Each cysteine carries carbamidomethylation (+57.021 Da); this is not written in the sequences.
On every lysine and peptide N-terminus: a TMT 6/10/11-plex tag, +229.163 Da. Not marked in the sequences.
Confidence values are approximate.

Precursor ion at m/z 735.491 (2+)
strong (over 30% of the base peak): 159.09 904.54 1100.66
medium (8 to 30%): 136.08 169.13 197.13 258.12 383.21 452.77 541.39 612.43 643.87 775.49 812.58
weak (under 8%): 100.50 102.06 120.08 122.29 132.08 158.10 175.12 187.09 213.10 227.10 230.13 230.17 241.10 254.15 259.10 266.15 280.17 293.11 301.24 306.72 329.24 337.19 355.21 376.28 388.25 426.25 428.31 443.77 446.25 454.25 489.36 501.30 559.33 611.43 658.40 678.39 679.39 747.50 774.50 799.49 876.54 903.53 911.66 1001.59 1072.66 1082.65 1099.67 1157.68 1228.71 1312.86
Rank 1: TDLVPLLLK
Chance of being right: 0.90
Calculated monoisotopic mass: 1468.9634 Da | Intensity explained: 7% | Bond coverage: 5 of 8 | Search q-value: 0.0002 | Residues the ladder does not order: T1-D2, P5-L7
Explained peaks:
230.17 whole tag
376.28 y1
446.25 b2
489.36 y2
559.33 b3
658.40 b4
812.58 y5
911.66 y6

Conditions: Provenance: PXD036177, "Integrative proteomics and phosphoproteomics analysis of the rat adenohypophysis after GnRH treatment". Organism(s): Rattus norvegicus. Experimental condition: material: adenohypophysis; multiplexed conditions: negative control and GnRH (gonadorelin) treated. Proteins were proteolysed with trypsin. Acquisition details: instrument Q Exactive HF, fragmentation HCD.